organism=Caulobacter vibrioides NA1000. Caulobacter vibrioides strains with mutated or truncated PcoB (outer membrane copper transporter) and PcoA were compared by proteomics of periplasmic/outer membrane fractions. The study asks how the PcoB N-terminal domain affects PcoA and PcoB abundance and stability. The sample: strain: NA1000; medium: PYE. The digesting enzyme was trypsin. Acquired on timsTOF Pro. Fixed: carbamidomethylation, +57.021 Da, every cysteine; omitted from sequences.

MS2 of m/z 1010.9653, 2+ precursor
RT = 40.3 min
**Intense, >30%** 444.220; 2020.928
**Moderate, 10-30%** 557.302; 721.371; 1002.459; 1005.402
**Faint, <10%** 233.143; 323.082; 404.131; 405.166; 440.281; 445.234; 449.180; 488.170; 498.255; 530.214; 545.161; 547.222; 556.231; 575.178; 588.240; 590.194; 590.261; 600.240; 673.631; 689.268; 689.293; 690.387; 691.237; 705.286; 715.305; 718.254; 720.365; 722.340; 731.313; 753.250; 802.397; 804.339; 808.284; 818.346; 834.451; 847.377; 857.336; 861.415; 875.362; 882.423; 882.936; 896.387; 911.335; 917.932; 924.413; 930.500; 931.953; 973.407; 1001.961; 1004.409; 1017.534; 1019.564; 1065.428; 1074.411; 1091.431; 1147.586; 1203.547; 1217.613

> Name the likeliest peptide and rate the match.
ADAN[+0.9840]GCTLAESPIYLPDGR - 0.95

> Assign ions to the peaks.
444.220 = y4, 557.302 = y5, 720.365 = y6, 930.500 = y8, 1017.534 = y9, 1217.613 = y11, 882.423 = y16++, 917.932 = y17++, 590.194 = b6, 691.237 = b7, 875.362 = b9, 1004.409 = b10, 1091.431 = b11, 857.336 = b9-H2O, 1074.411 = b11-NH3, 1001.961 = precursor-H2O++, 1002.459 = precursor-NH3++, 2020.928 = precursor

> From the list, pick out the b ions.
b6, b7, b9, b10 and b11.

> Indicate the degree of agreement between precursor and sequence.
The expected m/z is 1010.9677, making the error -2.3 ppm.

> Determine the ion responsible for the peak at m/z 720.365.
The peak at m/z 720.365 is assigned to y6, which represents the last 6 residues (YLPDGR), charge 1+.

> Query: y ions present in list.
y4, y5, y6, y8, y9, y11, y16 and y17.